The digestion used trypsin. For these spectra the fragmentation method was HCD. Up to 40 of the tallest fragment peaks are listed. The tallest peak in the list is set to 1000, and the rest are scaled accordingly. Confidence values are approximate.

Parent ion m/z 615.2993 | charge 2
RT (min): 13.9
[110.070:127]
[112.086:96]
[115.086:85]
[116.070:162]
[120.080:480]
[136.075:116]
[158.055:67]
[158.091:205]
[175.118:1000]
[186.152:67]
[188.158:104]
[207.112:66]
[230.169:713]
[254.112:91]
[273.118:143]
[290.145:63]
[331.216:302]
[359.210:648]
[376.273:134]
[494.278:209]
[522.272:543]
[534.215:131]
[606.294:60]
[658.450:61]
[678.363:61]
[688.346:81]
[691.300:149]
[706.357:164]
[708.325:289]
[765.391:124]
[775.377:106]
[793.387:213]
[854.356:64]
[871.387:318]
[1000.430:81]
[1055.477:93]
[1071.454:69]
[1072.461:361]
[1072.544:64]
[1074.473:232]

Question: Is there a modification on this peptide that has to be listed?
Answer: Yes, it bears a TMT 6/10/11-plex tag on the N-terminus.

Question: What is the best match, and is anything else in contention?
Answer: [TMT6plex]-EYPSSFDR
Conf.: confident
Alternative assignments: none

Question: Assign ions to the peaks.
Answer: 175.118 is y1 +R | 290.145 is y2 +D | 708.325 is y6 | 871.387 is y7 +Y | 359.210 is b1 +[TMT6plex]-E | 522.272 is b2 +Y | 706.357 is b4 +PS | 793.387 is b5 +S | 1055.477 is b7 +FD | 158.091 is y1-NH3 | 273.118 is y2-NH3 | 254.112 is y4-NH3++ | 691.300 is y6-NH3 | 854.356 is y7-NH3 | 688.346 is b4-H2O | 775.377 is b5-H2O | 331.216 is a1 | 494.278 is a2 | 678.363 is a4 | 765.391 is a5 | 606.294 is prec-H2O++ | 534.215 is PSSFD internal | 112.086 is immonium R-NH3 | 120.080 is immonium F | 136.075 is immonium Y | 230.169 is tag ion

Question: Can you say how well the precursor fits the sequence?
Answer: Error -7.0 ppm vs. calculated m/z 615.3036.

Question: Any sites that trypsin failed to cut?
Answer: None present.